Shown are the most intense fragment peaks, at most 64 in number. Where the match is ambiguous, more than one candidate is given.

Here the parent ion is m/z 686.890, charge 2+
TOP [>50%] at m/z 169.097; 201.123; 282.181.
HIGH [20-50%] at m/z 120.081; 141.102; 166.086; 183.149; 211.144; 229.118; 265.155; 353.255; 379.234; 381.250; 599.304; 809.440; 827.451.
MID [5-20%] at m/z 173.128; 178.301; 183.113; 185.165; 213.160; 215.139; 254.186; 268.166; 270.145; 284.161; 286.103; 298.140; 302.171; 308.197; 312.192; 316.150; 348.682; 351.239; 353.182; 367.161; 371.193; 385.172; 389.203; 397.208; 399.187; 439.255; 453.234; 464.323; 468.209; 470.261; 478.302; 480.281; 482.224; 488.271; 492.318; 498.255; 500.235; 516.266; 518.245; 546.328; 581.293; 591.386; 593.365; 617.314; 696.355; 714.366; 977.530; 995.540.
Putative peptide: VESSLTPLPALVF [confident]
Formula: C65H105N13O19
Assigned peaks:
120.081,imm F
166.086,y1
201.123,a2
229.118,b2
265.155,y2
282.181,int LPA
284.161,int SLT-H2O
298.140,b3-H2O
302.171,int SLT
308.197,int PLP
312.192,int LTP
316.150,b3
379.234,int PLPA
381.250,int PALV
385.172,b4-H2O
389.203,int SSLT
488.271,a5
492.318,int PLPAL
498.255,b5-H2O
516.266,b5
546.328,y5
591.386,int PLPALV
599.304,b6-H2O
617.314,b6
696.355,b7-H2O
714.366,b7
809.440,b8-H2O
827.451,b8
977.530,b10-H2O
995.540,b10

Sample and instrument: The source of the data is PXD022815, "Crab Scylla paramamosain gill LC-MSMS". Sample species: Scylla paramamosain. Digestion protease: trypsin. How were the spectra acquired? On Orbitrap Fusion Lumos, using HCD.